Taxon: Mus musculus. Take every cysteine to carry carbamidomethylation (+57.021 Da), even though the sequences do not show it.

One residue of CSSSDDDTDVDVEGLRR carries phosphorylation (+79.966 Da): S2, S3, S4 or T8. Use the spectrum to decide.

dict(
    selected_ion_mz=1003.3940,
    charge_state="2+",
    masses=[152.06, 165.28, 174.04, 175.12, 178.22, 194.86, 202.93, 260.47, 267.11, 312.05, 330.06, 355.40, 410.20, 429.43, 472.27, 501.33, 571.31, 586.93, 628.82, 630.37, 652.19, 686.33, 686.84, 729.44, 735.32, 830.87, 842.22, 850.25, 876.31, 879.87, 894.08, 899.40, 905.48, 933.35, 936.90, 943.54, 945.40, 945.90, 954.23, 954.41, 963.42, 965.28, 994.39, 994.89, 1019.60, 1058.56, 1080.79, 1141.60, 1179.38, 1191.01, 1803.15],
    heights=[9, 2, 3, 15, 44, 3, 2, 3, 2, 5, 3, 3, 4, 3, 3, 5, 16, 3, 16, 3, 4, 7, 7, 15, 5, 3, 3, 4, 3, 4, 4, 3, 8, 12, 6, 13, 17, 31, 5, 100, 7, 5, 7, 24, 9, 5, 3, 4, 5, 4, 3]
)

T8 bears the modification, and the peptide is CSSSDDDT(ph)DVDVEGLRR. The ions b6 at 652.19 and y12++ at 735.32 fit T8 and not S4. A fit to b6 at 652.19 and y12++ at 735.32 is obtained with T8 and not with S3. Supporting ion data: b6 at 652.19, y12++ at 735.32 and y15++ at 879.87. Fit: T8, not S2.

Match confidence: secure, 99%
Fragment assignments:
m/z 175.12: y1
m/z 472.27: y8++
m/z 501.33: y4
m/z 571.31: y10-H3PO4++
m/z 628.82: y11-H3PO4++
m/z 630.37: y5
m/z 652.19: b6
m/z 686.33: y12-H3PO4++
m/z 686.84: y12-H3PO4++ M+1
m/z 729.44: y6
m/z 735.32: y12++
m/z 830.87: y15-H3PO4++
m/z 850.25: b8-H3PO4
m/z 879.87: y15++
m/z 943.54: y8
m/z 954.41: p-H3PO4++
m/z 965.28: b9-H3PO4
m/z 994.39: p-H2O++
m/z 994.89: p-NH3++
m/z 1058.56: y9
m/z 1141.60: y10-H3PO4
m/z 1179.38: b11-H3PO4